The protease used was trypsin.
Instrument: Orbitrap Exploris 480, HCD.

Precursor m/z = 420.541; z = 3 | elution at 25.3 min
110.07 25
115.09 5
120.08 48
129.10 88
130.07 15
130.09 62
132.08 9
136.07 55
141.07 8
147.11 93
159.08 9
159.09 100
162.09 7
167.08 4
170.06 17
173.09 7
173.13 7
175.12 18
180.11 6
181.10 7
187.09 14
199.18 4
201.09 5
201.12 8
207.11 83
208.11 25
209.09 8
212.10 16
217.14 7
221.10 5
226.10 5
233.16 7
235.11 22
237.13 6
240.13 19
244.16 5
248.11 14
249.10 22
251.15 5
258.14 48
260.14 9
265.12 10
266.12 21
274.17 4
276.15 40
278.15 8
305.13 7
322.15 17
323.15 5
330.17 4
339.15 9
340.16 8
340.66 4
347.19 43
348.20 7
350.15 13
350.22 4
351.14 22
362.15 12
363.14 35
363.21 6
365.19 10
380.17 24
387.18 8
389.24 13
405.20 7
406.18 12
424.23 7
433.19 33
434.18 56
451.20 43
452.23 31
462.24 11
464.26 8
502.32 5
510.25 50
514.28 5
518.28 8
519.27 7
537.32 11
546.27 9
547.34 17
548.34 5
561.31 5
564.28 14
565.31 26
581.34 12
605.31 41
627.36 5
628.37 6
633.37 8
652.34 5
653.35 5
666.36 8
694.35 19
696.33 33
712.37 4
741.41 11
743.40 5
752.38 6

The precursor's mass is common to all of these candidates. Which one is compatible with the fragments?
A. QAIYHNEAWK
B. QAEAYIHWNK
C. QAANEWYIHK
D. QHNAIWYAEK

D

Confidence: high, 99%
What each peak is:
147.11  y1
276.15  y2
347.19  y3
510.25  y4
696.33  y5
266.12  b2
380.17  b3
451.20  b4
226.10  b4++
564.28  b5
129.10  y1-H2O
130.09  y1-NH3
258.14  y2-H2O
130.07  y2-NH3++
248.11  b2-H2O
249.10  b2-NH3
362.15  b3-H2O
363.14  b3-NH3
433.19  b4-H2O
434.18  b4-NH3
546.27  b5-H2O
173.09  internal AE-CO
201.09  internal AE
207.11  internal YA-CO
235.11  internal YA
322.15  internal WY-CO
350.15  internal WY
110.07  imm. H
136.07  imm. Y
159.09  imm. W